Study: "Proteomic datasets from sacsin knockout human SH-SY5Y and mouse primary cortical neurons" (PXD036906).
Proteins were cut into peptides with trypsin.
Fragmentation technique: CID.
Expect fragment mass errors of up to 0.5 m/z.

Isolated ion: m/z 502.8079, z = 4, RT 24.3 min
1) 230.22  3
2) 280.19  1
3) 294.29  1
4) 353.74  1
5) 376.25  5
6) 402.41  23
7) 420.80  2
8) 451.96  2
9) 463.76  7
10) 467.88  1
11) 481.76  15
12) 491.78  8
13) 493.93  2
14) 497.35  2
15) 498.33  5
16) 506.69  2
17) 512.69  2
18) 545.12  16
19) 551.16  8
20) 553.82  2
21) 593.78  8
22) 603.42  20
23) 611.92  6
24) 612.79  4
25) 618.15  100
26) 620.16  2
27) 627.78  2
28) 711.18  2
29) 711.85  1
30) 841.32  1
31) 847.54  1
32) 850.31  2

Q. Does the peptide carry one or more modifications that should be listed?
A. Yes. Modification list: a TMT 6/10/11-plex tag on the N-terminus, a TMT 6/10/11-plex tag on K1, a TMT 6/10/11-plex tag on K5 and a TMT 6/10/11-plex tag on K9.

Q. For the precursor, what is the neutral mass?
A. The expression (m/z − 1.00728) × 4 evaluates to 2007.202 Da.

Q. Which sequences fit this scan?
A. [TMT6plex]-K[TMT6plex]TDVK[TMT6plex]EEDK[TMT6plex] (confidence 0.99)

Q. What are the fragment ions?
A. 376.25 (y1+), 402.41 (b3++), 420.80 (b5+++), 463.76 (b6+++), 498.33 (prec-H2O++++), 545.12 (b8+++ or y5-H2O++), 553.82 (y5++), 603.42 (y6++), 620.16 (y3+)

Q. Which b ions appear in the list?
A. b3, b5 and b6.

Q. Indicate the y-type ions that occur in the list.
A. y1, y3, y5 and y6.

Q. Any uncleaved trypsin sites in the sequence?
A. 2 missed, following K1 and K5.

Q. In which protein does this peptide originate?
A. Histone deacetylase 2 (Hdac2, P70288), residues 458 to 466.